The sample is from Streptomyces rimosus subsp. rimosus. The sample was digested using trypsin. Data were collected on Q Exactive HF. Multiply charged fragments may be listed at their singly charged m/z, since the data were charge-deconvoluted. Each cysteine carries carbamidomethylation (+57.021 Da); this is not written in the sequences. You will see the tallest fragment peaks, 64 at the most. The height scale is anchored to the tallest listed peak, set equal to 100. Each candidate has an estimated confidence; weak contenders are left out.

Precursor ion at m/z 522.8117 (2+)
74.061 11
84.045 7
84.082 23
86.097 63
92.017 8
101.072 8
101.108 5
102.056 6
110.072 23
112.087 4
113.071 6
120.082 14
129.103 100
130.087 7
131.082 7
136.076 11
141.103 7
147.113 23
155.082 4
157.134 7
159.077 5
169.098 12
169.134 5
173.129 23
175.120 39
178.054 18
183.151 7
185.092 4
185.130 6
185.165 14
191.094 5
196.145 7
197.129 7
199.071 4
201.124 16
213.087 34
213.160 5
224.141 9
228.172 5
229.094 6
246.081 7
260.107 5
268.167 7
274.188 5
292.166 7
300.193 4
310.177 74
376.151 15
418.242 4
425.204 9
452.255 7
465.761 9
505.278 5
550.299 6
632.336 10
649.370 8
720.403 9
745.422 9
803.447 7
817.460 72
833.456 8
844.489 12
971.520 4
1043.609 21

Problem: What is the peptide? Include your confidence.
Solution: KVPAVFLDR (very high)

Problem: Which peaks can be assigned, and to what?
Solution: 817.460 is y_7, 86.097 is imm L/I, 175.120 is y_1, 84.082 is imm K-NH3, 120.082 is imm F, 720.403 is y_6, 649.370 is y_5, 268.167 is internal VPA, 550.299 is y_4, 228.172 is b_2, 101.108 is a_1, 112.087 is imm R-NH3

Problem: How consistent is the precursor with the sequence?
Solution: A theoretical m/z of 522.8137 puts the error at -3.7 ppm.

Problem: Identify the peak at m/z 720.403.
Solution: The peak at m/z 720.403 is y_6: the last 6 residues (AVFLDR), charge 1+.

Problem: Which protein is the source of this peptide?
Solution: Ribose operon repressor (rbsR2, A0ABY3Z973), residues 161 to 169.

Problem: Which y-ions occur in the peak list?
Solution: y1, y4, y5, y6 and y7.